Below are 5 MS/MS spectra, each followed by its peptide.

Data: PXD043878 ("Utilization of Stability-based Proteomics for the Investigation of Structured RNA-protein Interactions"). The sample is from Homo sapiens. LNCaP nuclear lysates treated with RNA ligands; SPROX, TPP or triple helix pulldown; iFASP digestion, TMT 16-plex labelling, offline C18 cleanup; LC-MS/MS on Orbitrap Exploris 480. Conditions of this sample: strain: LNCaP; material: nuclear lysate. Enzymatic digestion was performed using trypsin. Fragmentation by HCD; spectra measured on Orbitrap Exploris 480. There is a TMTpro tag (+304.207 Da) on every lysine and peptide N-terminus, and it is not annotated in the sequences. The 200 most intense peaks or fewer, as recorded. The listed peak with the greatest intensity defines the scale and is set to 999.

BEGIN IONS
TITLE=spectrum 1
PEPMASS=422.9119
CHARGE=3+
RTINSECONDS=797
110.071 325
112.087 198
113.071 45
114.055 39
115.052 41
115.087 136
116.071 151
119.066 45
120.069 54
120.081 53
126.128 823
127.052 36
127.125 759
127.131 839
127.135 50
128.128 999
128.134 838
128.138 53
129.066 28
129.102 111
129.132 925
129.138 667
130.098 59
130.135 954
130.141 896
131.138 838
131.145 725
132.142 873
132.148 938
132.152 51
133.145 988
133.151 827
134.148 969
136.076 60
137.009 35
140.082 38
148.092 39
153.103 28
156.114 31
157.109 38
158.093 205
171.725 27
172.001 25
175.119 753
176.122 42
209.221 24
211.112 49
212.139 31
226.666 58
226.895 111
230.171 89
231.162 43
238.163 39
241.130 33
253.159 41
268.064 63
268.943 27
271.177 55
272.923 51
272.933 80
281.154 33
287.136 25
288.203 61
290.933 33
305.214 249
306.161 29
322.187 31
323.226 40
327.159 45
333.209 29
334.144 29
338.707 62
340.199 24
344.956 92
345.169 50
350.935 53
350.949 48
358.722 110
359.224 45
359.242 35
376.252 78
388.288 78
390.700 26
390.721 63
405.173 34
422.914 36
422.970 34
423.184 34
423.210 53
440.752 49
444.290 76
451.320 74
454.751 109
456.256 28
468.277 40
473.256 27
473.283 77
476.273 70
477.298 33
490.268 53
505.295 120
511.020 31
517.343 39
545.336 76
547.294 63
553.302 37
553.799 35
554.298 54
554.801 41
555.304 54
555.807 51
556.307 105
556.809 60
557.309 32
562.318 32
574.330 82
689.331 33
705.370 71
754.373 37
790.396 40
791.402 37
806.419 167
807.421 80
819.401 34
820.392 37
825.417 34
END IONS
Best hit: RTMTNALR - near certain, 99%
Neutral mass: 1265.714 Da
Fragment matches:
112.087 immonium R-NH3
126.128 reporter
127.125 reporter
127.131 reporter
127.135 reporter
128.128 reporter
128.134 reporter
128.138 reporter
129.132 reporter
129.138 reporter
130.135 reporter
130.141 reporter
131.138 reporter
131.145 reporter
132.142 reporter
132.148 reporter
132.152 reporter
133.145 reporter
133.151 reporter
134.148 reporter
157.109 y1-H2O
158.093 y1-NH3
175.119 y1
176.122 y1 13C
231.162 b1²⁺
271.177 y2-NH3
287.136 TNA internal
288.203 y2
305.214 whole tag
334.144 TMT internal
359.242 y3
422.914 prec³⁺
454.751 b5²⁺
456.256 y4-NH3
473.283 y4
490.268 b6²⁺
545.336 b2-NH3
574.330 y5
705.370 y6
806.419 y7
807.421 y7 13C

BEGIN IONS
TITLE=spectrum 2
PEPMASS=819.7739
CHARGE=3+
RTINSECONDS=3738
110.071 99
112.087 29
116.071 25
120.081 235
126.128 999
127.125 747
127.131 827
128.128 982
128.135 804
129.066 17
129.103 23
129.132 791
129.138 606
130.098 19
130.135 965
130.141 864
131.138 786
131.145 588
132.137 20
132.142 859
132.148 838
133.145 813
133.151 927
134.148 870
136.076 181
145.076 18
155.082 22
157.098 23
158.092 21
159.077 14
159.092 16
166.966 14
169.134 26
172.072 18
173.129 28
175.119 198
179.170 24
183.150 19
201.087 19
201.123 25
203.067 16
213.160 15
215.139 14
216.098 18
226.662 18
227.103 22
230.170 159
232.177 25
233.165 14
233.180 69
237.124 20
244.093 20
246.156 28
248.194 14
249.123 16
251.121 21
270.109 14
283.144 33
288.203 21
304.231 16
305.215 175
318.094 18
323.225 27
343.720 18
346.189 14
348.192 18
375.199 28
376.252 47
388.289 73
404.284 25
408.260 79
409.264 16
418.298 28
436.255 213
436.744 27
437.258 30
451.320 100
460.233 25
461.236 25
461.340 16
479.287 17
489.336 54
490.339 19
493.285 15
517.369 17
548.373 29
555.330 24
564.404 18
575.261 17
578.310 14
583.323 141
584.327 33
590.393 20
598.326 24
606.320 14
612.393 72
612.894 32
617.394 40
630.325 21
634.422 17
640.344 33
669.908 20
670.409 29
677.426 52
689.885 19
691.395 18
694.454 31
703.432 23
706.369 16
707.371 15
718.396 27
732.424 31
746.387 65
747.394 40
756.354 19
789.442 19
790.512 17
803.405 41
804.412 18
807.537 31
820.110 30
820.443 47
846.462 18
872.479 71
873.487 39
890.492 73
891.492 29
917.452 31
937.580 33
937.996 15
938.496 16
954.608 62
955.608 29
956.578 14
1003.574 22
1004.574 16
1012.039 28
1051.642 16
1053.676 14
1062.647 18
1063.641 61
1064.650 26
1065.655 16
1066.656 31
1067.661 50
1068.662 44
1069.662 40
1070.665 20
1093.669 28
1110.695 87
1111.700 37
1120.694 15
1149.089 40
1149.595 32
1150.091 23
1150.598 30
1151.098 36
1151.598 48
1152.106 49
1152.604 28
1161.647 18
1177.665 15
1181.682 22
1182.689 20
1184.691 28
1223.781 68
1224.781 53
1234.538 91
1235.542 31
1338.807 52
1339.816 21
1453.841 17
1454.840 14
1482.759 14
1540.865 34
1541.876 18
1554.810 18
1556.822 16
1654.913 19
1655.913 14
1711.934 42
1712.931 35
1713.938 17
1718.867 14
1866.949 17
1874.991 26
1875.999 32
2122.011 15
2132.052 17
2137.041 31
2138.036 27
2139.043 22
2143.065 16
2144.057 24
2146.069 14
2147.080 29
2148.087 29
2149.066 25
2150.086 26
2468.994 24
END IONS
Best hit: MFYGNSDDIGVFLSKR - near certain, 99%
Neutral mass: 2456.300 Da
Fragment matches:
112.087 immonium R-NH3
120.081 immonium F
126.128 reporter
127.125 reporter
127.131 reporter
128.128 reporter
128.135 reporter
129.103 GV-CO internal
129.132 reporter
129.138 reporter
130.135 reporter
130.141 reporter
131.138 reporter
131.145 reporter
132.137 reporter
132.142 reporter
132.148 reporter
133.145 reporter
133.151 reporter
134.148 reporter
136.076 immonium Y
157.098 GV internal
158.092 y1-NH3
172.072 GN internal
173.129 LS-CO internal
175.119 y1
201.123 LS internal
203.067 SD internal
305.215 whole tag
318.094 SDD internal
348.192 FLS internal
408.260 a1
409.264 a1 13C
436.255 b1
437.258 b1 13C
555.330 a2
583.323 b2
584.327 b2 13C
590.393 y2-NH3
612.393 y8²⁺
612.894 y8²⁺ 13C
669.908 y9²⁺
670.409 y9²⁺ 13C
677.426 y3-NH3
694.454 y3
718.396 a3
746.387 b3
747.394 b3 13C
790.512 y4-NH3
803.405 b4
804.412 b4 13C
807.537 y4
917.452 b5
937.580 y5-NH3
937.996 y14²⁺
938.496 y14²⁺ 13C
954.608 y5
955.608 y5 13C
1053.676 y6
1093.669 y7-NH3
1110.695 y7
1111.700 y7 13C
1223.781 y8
1224.781 y8 13C
1234.538 b8
1235.542 b8 13C
1338.807 y9
1339.816 y9 13C
1453.841 y10
1454.840 y10 13C
1540.865 y11
1541.876 y11 13C
1654.913 y12
1655.913 y12 13C
1711.934 y13
1712.931 y13 13C
1713.938 y13 13C2
1874.991 y14
1875.999 y14 13C

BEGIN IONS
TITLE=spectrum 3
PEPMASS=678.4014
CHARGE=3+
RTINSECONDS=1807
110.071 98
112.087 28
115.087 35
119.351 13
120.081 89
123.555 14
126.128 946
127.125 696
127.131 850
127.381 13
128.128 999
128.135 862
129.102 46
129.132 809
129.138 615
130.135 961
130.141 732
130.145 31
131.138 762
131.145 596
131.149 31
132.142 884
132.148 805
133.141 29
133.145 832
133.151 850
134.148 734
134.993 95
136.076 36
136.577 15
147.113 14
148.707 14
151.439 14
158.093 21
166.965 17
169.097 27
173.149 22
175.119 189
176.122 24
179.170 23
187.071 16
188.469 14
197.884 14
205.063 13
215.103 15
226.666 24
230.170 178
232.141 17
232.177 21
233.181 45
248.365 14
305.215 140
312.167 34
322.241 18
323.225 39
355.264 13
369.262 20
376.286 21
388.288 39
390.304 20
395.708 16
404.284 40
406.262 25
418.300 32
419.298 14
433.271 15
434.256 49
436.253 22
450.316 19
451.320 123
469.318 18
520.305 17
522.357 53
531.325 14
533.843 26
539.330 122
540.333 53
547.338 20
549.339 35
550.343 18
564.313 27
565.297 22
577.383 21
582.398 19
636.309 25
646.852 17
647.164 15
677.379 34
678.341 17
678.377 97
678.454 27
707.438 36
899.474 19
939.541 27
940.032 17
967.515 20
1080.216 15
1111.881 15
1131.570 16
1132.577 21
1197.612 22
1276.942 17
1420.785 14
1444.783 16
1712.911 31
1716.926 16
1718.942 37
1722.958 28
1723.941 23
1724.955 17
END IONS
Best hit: KVTEMEGQAK - very likely, 90%
Neutral mass: 2032.182 Da
Fragment matches:
126.128 reporter
127.125 reporter
127.131 reporter
128.128 reporter
128.135 reporter
129.132 reporter
129.138 reporter
130.135 reporter
130.141 reporter
130.145 reporter
131.138 reporter
131.145 reporter
131.149 reporter
132.142 reporter
132.148 reporter
133.141 reporter
133.145 reporter
133.151 reporter
134.148 reporter
305.215 whole tag
369.262 b1²⁺
451.320 y1
469.318 b3²⁺
522.357 y2
533.843 b4²⁺
707.438 y4
967.515 y6
1197.612 y8

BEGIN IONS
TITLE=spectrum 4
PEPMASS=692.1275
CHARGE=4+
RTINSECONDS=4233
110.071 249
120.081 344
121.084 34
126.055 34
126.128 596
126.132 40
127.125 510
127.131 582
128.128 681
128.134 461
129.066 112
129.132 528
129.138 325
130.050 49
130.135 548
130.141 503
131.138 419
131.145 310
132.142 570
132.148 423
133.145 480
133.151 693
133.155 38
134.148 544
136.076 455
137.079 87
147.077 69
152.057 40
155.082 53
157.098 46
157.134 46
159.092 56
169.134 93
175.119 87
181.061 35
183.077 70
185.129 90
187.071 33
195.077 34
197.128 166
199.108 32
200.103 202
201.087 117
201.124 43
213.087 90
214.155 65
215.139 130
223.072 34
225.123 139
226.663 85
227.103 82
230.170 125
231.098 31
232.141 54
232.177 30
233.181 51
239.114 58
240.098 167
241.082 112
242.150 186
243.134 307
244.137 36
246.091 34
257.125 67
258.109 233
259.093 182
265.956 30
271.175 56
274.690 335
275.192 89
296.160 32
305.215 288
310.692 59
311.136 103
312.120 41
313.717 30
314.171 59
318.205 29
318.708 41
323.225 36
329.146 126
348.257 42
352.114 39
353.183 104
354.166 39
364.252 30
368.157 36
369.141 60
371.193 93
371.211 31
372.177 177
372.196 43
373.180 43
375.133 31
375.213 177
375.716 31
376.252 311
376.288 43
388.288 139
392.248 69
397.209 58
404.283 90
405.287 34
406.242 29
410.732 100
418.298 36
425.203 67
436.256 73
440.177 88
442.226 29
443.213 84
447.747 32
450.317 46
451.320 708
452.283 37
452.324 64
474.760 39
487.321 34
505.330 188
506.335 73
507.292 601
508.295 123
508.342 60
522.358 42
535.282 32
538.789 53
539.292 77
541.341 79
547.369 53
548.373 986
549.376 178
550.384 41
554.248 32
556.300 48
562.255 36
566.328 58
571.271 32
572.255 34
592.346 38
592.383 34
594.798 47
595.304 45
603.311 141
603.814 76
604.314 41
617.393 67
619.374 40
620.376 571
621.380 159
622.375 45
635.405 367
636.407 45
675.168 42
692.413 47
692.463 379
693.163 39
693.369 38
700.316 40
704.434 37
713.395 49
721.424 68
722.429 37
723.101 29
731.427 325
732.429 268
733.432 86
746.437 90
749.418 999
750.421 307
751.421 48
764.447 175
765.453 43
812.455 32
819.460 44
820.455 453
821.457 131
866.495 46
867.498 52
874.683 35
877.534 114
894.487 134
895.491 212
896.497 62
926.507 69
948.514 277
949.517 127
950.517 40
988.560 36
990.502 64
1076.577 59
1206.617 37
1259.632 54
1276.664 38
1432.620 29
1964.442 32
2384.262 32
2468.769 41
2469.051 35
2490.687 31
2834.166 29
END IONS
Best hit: AMLEAQQEALEELQLESPK - near certain, 99%
Neutral mass: 2764.481 Da
Fragment matches:
126.128 reporter
126.132 reporter
127.125 reporter
127.131 reporter
128.128 reporter
128.134 reporter
129.132 reporter
129.138 reporter
130.135 reporter
130.141 reporter
131.138 reporter
131.145 reporter
132.142 reporter
132.148 reporter
133.145 reporter
133.151 reporter
133.155 reporter
134.148 reporter
157.134 AL-CO internal
183.077 EA-H2O internal
185.129 AL internal
200.103 AQ internal
201.087 EA internal
214.155 LQ-CO internal
215.139 LE-CO internal
225.123 LE-H2O internal
231.098 EE-CO internal
240.098 QE-H2O internal
241.082 EE-H2O internal
242.150 LQ internal
243.134 LE internal
244.137 LE internal 13C
257.125 QQ internal
258.109 QE internal
259.093 EE internal
274.690 y2²⁺
275.192 y2²⁺ 13C
296.160 LEA-H2O internal
305.215 whole tag
311.136 EAQ-H2O internal
314.171 LEA internal
318.205 y3²⁺
329.146 EAQ internal
348.257 a1
353.183 ELQ-H2O internal
354.166 LEE-H2O internal
371.193 ELQ internal
372.177 LEE internal
372.196 ELQ internal 13C
373.180 LEE internal 13C
376.252 b1
442.226 LEAQ internal
443.213 EALE internal
451.320 y1
452.324 y1 13C
507.292 b2
508.295 b2 13C
548.373 y2
549.376 y2 13C
550.384 y2 13C2
592.383 a3
617.393 y3-H2O
620.376 b3
621.380 b3 13C
635.405 y3
636.407 y3 13C
721.424 a4
722.429 a4 13C
746.437 y4-H2O
749.418 b4
750.421 b4 13C
751.421 b4 13C2
764.447 y4
765.453 y4 13C
820.455 b5
821.457 b5 13C
877.534 y5
948.514 b6
949.517 b6 13C
950.517 b6 13C2
988.560 y6-NH3
1076.577 b7
1259.632 b9-NH3
1276.664 b9

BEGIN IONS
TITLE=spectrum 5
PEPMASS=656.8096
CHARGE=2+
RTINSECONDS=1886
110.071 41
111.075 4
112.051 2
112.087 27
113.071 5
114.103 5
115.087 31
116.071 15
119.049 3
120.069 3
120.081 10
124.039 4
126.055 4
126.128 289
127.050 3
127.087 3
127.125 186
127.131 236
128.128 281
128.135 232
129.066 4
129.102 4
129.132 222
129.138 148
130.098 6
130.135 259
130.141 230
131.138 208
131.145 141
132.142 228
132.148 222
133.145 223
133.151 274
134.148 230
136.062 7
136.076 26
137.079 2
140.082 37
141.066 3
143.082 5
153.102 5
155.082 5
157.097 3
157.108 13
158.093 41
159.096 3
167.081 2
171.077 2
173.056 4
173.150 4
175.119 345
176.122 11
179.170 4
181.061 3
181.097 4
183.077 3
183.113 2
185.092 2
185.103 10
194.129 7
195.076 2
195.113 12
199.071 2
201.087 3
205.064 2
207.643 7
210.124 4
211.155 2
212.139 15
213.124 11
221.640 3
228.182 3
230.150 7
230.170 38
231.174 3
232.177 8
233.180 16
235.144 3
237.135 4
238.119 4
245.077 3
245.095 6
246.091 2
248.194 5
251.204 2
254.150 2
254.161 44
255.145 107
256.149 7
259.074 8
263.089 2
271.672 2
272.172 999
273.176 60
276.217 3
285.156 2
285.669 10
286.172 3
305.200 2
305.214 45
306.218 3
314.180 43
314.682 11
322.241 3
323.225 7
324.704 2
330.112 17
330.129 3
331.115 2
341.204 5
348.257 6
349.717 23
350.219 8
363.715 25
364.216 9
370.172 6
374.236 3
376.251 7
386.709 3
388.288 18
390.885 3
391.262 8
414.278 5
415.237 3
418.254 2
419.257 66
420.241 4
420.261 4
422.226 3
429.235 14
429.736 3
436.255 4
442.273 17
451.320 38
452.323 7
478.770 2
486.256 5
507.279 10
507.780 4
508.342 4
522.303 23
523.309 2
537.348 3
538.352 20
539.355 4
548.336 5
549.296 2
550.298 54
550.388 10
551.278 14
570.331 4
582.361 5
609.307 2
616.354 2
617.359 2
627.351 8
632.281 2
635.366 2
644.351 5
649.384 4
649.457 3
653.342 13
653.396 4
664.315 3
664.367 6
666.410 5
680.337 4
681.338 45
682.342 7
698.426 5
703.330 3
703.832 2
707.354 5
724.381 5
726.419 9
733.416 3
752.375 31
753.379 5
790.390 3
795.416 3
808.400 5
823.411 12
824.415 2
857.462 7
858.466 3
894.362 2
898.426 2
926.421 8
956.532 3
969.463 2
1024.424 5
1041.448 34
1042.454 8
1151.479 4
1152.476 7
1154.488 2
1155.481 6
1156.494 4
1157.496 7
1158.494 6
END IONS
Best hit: NMMAACDPR - near certain, 99%
Neutral mass: 1311.605 Da
Fragment matches:
112.087 immonium R-NH3
115.087 AA-CO internal
126.128 reporter
127.125 reporter
127.131 reporter
128.128 reporter
128.135 reporter
129.132 reporter
129.138 reporter
130.135 reporter
130.141 reporter
131.138 reporter
131.145 reporter
132.142 reporter
132.148 reporter
133.145 reporter
133.151 reporter
134.148 reporter
143.082 AA internal
157.108 y1-H2O
158.093 y1-NH3
159.096 y1-NH3 13C
175.119 y1
176.122 y1 13C
246.091 AAC internal
254.161 y2-H2O
255.145 y2-NH3
256.149 y2-NH3 13C
263.089 MM internal
272.172 y2
273.176 y2 13C
305.214 whole tag
306.218 whole tag 13C
370.172 y3-NH3
391.262 a1
419.257 b1
420.261 b1 13C
522.303 a2
523.309 a2 13C
550.298 b2
632.281 y6
653.342 a3
664.315 b3-NH3
681.338 b3
682.342 b3 13C
724.381 a4
752.375 b4
753.379 b4 13C
795.416 a5
823.411 b5
824.415 b5 13C
894.362 y8
898.426 a6
926.421 b6
1024.424 b7-NH3
1041.448 b7
1042.454 b7 13C